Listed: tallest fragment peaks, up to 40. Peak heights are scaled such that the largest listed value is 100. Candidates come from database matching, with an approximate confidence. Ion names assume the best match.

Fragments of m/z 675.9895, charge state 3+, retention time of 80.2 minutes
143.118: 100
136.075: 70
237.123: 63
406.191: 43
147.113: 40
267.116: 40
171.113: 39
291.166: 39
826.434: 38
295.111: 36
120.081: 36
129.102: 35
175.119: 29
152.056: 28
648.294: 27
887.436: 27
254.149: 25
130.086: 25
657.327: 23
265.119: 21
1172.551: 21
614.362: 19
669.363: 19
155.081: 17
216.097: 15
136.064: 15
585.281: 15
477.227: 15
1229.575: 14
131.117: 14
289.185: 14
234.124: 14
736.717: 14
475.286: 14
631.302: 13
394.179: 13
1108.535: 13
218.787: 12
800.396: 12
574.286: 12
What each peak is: 120.081 [immonium F], 129.102 [y1-H2O], 130.086 [y1-NH3], 136.075 [immonium Y], 143.118 [a2], 147.113 [y1], 155.081 [internal GP], 171.113 [b2], 216.097 [internal TN], 237.123 [internal TY-CO], 254.149 [b3-H2O], 265.119 [internal TY], 289.185 [y3], 475.286 [y5], 669.363 [y7], 800.396 [y8], 887.436 [y9], 1172.551 [y12], 1229.575 [y13]
Sequences that fit: {"GITYTNFGPGMSMGHSVAAK": "fairly confident, 90%"}
Formula: C88H136N24O27S2
Calculated mass: 2024.9448 Da
Explained intensity: 56%
Backbone bonds with an ion: 9 of 19
Order not fixed by the main ion series: G1-I2, T3-F7, P9-M11, G14-H15, S16-V17

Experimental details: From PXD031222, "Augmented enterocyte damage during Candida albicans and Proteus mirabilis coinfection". The study covers Candida albicans and Proteus mirabilis HI4320. Protein cleavage by trypsin. Instrument of acquisition: Q Exactive HF.